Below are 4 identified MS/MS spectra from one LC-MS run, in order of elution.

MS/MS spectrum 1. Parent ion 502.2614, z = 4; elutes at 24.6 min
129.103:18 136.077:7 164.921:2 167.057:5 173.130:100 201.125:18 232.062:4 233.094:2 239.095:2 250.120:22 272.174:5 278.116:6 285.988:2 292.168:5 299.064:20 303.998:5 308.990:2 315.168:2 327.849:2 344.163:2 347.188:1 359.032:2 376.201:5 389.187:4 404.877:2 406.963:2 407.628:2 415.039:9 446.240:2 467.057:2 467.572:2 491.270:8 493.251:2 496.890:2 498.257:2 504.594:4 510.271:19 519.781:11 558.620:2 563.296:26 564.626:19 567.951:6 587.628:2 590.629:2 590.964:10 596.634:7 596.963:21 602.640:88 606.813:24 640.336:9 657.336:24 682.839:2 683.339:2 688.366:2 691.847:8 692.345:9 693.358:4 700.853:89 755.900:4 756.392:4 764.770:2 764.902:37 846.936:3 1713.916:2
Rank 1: SLNYKSTSSGHREISSPR, 99%
Precursor mass error: +9.3 ppm
Backbone bonds with an ion: 13 of 17
Fragment assignments:
129.103 18 unassigned
136.077 7 imm Y
164.921 2 unassigned
167.057 5 unassigned
173.130 100 a2
201.125 18 b2
232.062 4 unassigned
233.094 2 unassigned
239.095 2 unassigned
250.120 22 internal NY-CO
272.174 5 y2
278.116 6 internal NY
285.988 2 unassigned
292.168 5 internal YK
299.064 20 unassigned
303.998 5 unassigned
308.990 2 unassigned
315.168 2 b3
327.849 2 y8³⁺
344.163 2 unassigned
347.188 1 b6²⁺
359.032 2 unassigned
376.201 5 unassigned
389.187 4 unassigned
404.877 2 y11³⁺
406.963 2 unassigned
407.628 2 unassigned
415.039 9 unassigned
446.240 2 y4
467.057 2 unassigned
467.572 2 y13³⁺
491.270 8 y8²⁺
493.251 2 unassigned
496.890 2 unassigned
498.257 2 unassigned
504.594 4 unassigned
510.271 19 y14³⁺
519.781 11 y9²⁺
558.620 2 unassigned
563.296 26 y10²⁺
564.626 19 y15³⁺
567.951 6 unassigned
587.628 2 unassigned
590.629 2 unassigned
590.964 10 unassigned
596.634 7 unassigned
596.963 21 unassigned
602.640 88 y16³⁺
606.813 24 y11²⁺
640.336 9 y17³⁺
657.336 24 y12²⁺
682.839 2 unassigned
683.339 2 unassigned
688.366 2 y6
691.847 8 y13-H2O²⁺
692.345 9 y13-NH3²⁺
693.358 4 b6
700.853 89 y13²⁺
755.900 4 y14-H2O²⁺
756.392 4 y14-NH3²⁺
764.770 2 unassigned
764.902 37 y14²⁺
846.936 3 unassigned
1713.916 2 unassigned

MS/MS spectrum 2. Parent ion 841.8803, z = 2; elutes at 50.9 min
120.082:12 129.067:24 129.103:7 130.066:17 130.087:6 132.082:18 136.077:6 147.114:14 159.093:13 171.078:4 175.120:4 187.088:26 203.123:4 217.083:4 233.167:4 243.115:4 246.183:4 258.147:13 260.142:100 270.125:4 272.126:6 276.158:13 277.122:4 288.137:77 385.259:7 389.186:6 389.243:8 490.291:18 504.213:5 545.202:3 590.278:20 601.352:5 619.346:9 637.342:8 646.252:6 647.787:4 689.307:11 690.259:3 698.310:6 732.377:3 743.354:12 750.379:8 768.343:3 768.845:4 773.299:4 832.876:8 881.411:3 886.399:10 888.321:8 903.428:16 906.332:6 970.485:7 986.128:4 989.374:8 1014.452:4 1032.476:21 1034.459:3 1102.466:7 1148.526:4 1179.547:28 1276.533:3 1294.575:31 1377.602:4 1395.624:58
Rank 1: TWTDFEHM(+15.99)ETIEK, 98%
Precursor mass error: +9.9 ppm
Backbone bonds with an ion: 9 of 12
Fragment assignments:
120.082 12 imm F
129.067 24 unassigned
129.103 7 y1-H2O
130.066 17 unassigned
130.087 6 y1-NH3
132.082 18 unassigned
136.077 6 unassigned
147.114 14 y1
159.093 13 imm W
171.078 4 unassigned
175.120 4 unassigned
187.088 26 unassigned
203.123 4 unassigned
217.083 4 internal TD
233.167 4 unassigned
243.115 4 unassigned
246.183 4 unassigned
258.147 13 y2-H2O
260.142 100 a2
270.125 4 b2-H2O
272.126 6 unassigned
276.158 13 y2
277.122 4 internal FE
288.137 77 b2
385.259 7 unassigned
389.186 6 b3
389.243 8 y3
490.291 18 y4
504.213 5 b4
545.202 3 unassigned
590.278 20 y9²⁺
601.352 5 unassigned
619.346 9 unassigned
637.342 8 unassigned
646.252 6 unassigned
647.787 4 y10²⁺
689.307 11 y11-H2O²⁺
690.259 3 unassigned
698.310 6 y11²⁺
732.377 3 unassigned
743.354 12 unassigned
750.379 8 unassigned
768.343 3 unassigned
768.845 4 unassigned
773.299 4 unassigned
832.876 8 parent-H2O²⁺
881.411 3 unassigned
886.399 10 y7-NH3
888.321 8 unassigned
903.428 16 y7
906.332 6 unassigned
970.485 7 unassigned
986.128 4 unassigned
989.374 8 unassigned
1014.452 4 unassigned
1032.476 21 y8
1034.459 3 unassigned
1102.466 7 unassigned
1148.526 4 unassigned
1179.547 28 y9
1276.533 3 unassigned
1294.575 31 y10
1377.602 4 y11-H2O
1395.624 58 y11

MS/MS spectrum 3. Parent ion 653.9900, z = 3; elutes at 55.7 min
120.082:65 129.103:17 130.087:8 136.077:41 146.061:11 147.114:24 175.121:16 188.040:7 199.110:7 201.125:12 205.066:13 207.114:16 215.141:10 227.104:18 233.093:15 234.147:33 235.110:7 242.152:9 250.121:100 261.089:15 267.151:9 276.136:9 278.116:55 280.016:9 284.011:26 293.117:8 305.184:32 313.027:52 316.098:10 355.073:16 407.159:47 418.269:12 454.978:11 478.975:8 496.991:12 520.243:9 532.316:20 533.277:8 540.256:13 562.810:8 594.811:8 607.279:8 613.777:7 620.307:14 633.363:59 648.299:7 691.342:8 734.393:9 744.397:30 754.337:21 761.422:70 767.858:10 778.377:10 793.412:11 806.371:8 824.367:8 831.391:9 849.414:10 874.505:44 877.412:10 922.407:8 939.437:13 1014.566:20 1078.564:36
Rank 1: NYELSFQGM(+15.99)IQTNIASK, 99%
Precursor mass error: +3.8 ppm
Backbone bonds with an ion: 13 of 16
Fragment assignments:
120.082 65 imm F
129.103 17 y1-H2O
130.087 8 y1-NH3
136.077 41 imm Y
146.061 11 unassigned
147.114 24 y1
175.121 16 unassigned
188.040 7 unassigned
199.110 7 unassigned
201.125 12 y4-NH3²⁺
205.066 13 internal GM(+15.99)
207.114 16 internal SF-CO
215.141 10 unassigned
227.104 18 unassigned
233.093 15 unassigned
234.147 33 y2
235.110 7 internal SF
242.152 9 internal IQ
250.121 100 a2
261.089 15 b2-NH3
267.151 9 unassigned
276.136 9 internal FQ
278.116 55 b2
280.016 9 unassigned
284.011 26 unassigned
293.117 8 internal YE
305.184 32 y3
313.027 52 unassigned
316.098 10 unassigned
355.073 16 unassigned
407.159 47 b3
418.269 12 y4
454.978 11 unassigned
478.975 8 unassigned
496.991 12 unassigned
520.243 9 b4
532.316 20 y5
533.277 8 unassigned
540.256 13 unassigned
562.810 8 unassigned
594.811 8 y11-H2O²⁺
607.279 8 b5
613.777 7 unassigned
620.307 14 unassigned
633.363 59 y6
648.299 7 unassigned
691.342 8 unassigned
734.393 9 unassigned
744.397 30 y7-NH3
754.337 21 unassigned
761.422 70 y7
767.858 10 unassigned
778.377 10 unassigned
793.412 11 unassigned
806.371 8 unassigned
824.367 8 unassigned
831.391 9 unassigned
849.414 10 unassigned
874.505 44 y8
877.412 10 unassigned
922.407 8 b8-NH3
939.437 13 unassigned
1014.566 20 y10-CH4SO
1078.564 36 y10

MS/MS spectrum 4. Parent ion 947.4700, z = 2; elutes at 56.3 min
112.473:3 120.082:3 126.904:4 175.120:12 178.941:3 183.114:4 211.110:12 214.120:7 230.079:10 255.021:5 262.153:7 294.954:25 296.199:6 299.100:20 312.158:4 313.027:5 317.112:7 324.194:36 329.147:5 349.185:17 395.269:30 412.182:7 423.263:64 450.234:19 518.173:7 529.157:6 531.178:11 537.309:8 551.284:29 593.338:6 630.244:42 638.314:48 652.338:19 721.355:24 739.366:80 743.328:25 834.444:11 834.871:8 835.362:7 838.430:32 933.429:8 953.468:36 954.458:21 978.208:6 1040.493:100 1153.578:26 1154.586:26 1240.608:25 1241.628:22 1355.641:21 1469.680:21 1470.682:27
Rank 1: (+42.01)-VALVNDSLSDVTSTTSSR, 90%
Precursor mass error: -3.8 ppm
Backbone bonds with an ion: 14 of 17
Fragment assignments:
112.473 3 unassigned
120.082 3 unassigned
126.904 4 unassigned
175.120 12 y1
178.941 3 unassigned
183.114 4 unassigned
211.110 12 unassigned
214.120 7 internal VN
230.079 10 internal ND
255.021 5 unassigned
262.153 7 y2
294.954 25 unassigned
296.199 6 unassigned
299.100 20 internal NDS-H2O
312.158 4 unassigned
313.027 5 unassigned
317.112 7 internal NDS
324.194 36 unassigned
329.147 5 internal VND
349.185 17 y3
395.269 30 unassigned
412.182 7 unassigned
423.263 64 unassigned
450.234 19 y4
518.173 7 unassigned
529.157 6 unassigned
531.178 11 unassigned
537.309 8 unassigned
551.284 29 y5
593.338 6 unassigned
630.244 42 unassigned
638.314 48 y6
652.338 19 unassigned
721.355 24 y7-H2O
739.366 80 y7
743.328 25 unassigned
834.444 11 unassigned
834.871 8 unassigned
835.362 7 unassigned
838.430 32 y8
933.429 8 unassigned
953.468 36 y9
954.458 21 unassigned
978.208 6 unassigned
1040.493 100 y10
1153.578 26 y11
1154.586 26 y11 13C
1240.608 25 y12
1241.628 22 unassigned
1355.641 21 y13
1469.680 21 y14
1470.682 27 y14 13C

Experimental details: This one is from Homo sapiens. Cleaved with trypsin. Ions fragmented via HCD.